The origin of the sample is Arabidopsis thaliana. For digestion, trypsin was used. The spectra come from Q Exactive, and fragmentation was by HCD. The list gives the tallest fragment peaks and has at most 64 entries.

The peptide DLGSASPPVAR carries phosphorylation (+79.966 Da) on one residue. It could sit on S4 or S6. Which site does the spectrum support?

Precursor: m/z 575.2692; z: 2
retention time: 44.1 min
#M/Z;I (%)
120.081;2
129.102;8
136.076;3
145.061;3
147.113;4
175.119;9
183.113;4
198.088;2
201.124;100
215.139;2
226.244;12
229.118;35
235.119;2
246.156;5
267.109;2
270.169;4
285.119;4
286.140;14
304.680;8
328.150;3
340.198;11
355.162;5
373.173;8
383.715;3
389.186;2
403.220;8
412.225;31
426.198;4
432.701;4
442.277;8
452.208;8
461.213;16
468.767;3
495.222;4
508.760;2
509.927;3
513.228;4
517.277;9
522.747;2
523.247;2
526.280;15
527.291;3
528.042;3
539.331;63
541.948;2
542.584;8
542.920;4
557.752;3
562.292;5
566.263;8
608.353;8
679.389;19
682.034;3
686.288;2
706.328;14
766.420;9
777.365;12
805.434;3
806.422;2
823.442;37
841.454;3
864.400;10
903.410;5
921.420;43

The site that agrees with b4 at 373.173, y6 at 706.328 and y7 at 777.365 is S6 and not S4. Site = S6; peptide = DLGSAS(ph)PPVAR.

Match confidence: high
Explained peaks: 201.124 [a2] | 539.331 [y5] | 921.420 [y9] | 823.442 [y9-H3PO4] | 229.118 [b2] | 412.225 [y9-H3PO4++] | 679.389 [y7-H3PO4] | 461.213 [y9++] | 526.280 [p-H3PO4++] | 286.140 [b3] | 706.328 [y6] | 777.365 [y7] | 340.198 [y7-H3PO4++] | 864.400 [y8] | 766.420 [y8-H3PO4] | 175.119 [y1] | 304.680 [y6-H3PO4++] | 452.208 [y9-H2O++] | 608.353 [y6-H3PO4] | 442.277 [y4] | 566.263 [p-H2O++] | 373.173 [b4] | 246.156 [y2] | 355.162 [b4-H2O] | 903.410 [y9-H2O] | 426.198 [b5-H2O] | 513.228 [b6-H3PO4] | 432.701 [y8++] | 270.169 [y5++] | 145.061 [internal GS] | 383.715 [y8-H3PO4++] | 468.767 [y10-H3PO4++] | 389.186 [y7++]